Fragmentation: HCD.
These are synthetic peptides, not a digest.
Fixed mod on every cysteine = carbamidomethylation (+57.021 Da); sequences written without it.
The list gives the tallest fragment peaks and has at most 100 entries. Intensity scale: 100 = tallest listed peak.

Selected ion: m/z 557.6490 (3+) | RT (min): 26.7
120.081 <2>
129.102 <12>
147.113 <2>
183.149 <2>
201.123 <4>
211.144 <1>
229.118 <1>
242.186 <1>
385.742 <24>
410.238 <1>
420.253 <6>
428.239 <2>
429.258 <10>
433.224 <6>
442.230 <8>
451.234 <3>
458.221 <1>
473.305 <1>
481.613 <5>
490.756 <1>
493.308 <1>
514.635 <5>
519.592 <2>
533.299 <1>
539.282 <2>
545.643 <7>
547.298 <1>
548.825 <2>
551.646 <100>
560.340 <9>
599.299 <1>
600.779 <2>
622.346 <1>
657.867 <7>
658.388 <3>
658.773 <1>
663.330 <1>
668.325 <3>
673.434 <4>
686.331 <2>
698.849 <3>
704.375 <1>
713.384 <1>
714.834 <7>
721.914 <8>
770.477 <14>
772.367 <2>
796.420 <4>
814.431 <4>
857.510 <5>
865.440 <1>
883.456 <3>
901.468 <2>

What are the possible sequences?
1. EVKAEEKSPISINVK (prob. 0.99)

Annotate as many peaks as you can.
129.102 -> y1-H2O+; 147.113 -> y1+; 183.149 -> internal-PI-CO; 201.123 -> a2+; 211.144 -> internal-PI; 229.118 -> b2+; 385.742 -> y7++; 410.238 -> b4-H2O+; 420.253 -> y8-H2O++; 429.258 -> y8++; 442.230 -> b8-H2O++; 451.234 -> b8++; 473.305 -> y4+; 481.613 -> y13+++; 490.756 -> b9-H2O++; 493.308 -> y9++; 514.635 -> y14+++; 539.282 -> b5-H2O+; 547.298 -> b10-H2O++; 548.825 -> y10-H2O++; 551.646 -> prec-H2O+++; 560.340 -> y5+; 622.346 -> y11++; 657.867 -> y12++; 668.325 -> b6-H2O+; 686.331 -> b6+; 704.375 -> b13-H2O++; 713.384 -> b13++; 721.914 -> y13++; 770.477 -> y7+; 796.420 -> b7-H2O+; 814.431 -> b7+; 857.510 -> y8+; 883.456 -> b8-H2O+; 901.468 -> b8+